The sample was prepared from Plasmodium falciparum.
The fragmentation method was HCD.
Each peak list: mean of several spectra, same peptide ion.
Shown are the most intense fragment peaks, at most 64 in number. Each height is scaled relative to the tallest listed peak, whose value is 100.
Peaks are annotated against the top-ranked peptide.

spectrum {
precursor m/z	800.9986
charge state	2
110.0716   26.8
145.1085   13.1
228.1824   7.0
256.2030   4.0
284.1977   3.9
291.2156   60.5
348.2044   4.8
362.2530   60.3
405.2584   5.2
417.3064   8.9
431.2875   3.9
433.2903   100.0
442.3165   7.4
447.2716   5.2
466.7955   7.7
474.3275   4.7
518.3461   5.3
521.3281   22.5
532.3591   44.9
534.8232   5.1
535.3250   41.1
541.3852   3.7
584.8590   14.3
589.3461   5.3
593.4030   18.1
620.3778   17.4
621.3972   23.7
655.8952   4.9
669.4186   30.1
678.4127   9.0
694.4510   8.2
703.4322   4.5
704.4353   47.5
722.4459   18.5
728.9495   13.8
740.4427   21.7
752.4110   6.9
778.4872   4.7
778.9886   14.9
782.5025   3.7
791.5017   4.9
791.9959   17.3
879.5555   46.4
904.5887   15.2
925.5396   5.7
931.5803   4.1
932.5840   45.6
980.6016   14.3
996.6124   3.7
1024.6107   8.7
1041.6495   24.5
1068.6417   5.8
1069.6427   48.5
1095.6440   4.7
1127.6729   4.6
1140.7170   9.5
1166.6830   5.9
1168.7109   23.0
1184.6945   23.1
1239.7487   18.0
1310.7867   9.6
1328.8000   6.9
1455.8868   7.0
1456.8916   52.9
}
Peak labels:
y1 +K(itraq4)	291.2156
y2 +A	362.2530
y3 +A	433.2903
y4 +V	532.3591
y5 +H	669.4186
y6 +L	782.5025
y7 +P	879.5555
y8 +T	980.6016
y9 +F	1127.6729
y10 +G	1184.6945
b1 +(itraq4)-K(itraq4)	417.3064
b2 +G	474.3275
b3 +F	621.3972
b4 +T	722.4459
b6 +PL	932.5840
b6++	466.7955
b7 +H	1069.6427
b7++	535.3250
b8 +V	1168.7109
b8++	584.8590
b9 +A	1239.7487
b9++	620.3778
b10 +A	1310.7867
b10++	655.8952
y10-H2O	1166.6830
b4-H2O	704.4353
a3	593.4030
a4	694.4510
a6	904.5887
a7	1041.6495
a8	1140.7170
precursor-H2O++	791.9959
internal-PLH	348.2044
internal-PLHV	447.2716
internal-PLHVAA	589.3461
Imm-H	110.0716
tag ion	145.1085
Peptide matches:
1. (itraq4)-K(itraq4)GFTPLHVAAK(itraq4), very strong
PTMs: an iTRAQ 4-plex tag on the N-terminus, an iTRAQ 4-plex tag on K1 and an iTRAQ 4-plex tag on K11
Monoisotopic mass: 1599.9826 Da
Bond coverage: 10 of 10